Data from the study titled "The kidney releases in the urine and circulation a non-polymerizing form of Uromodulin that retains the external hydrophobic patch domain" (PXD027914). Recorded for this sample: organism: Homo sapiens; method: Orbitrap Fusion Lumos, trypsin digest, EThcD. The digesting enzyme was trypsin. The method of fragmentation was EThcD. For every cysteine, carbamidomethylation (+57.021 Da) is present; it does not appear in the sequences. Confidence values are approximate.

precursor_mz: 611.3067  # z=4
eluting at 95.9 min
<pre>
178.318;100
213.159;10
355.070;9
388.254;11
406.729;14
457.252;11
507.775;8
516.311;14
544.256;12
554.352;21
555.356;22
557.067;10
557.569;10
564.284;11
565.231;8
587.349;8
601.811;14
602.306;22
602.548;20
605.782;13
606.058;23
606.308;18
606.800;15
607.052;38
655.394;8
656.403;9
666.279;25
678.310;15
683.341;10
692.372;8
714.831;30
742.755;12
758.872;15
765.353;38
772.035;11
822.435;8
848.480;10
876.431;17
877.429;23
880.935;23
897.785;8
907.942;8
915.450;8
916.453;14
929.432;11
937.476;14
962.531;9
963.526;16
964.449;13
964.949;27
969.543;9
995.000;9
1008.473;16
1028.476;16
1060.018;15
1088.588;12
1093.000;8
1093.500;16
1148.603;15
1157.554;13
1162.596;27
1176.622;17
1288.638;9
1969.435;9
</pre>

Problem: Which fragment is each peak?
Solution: c3 388.254; b8²⁺ 406.729; b9²⁺ 457.252; b10²⁺ 507.775; c5 516.311; y14³⁺ 544.256; y9²⁺ 564.284; c6 587.349; parent-H2O⁴⁺ 606.800; parent-H2O⁴⁺+i 607.052; z11²⁺ 678.310; z6 683.341; y12²⁺ 714.831; y13²⁺ 765.353; c16²⁺ 880.935; c17²⁺ 937.476; z17²⁺ 964.449; z17²⁺+i 964.949; z19²⁺ 1028.476; c19²⁺ 1060.018; c11 1088.588; z20²⁺ 1093.000; z20²⁺+i 1093.500

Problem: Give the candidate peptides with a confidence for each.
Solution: LKEAGAEITTGEDWIELNMHGK - firm, 99%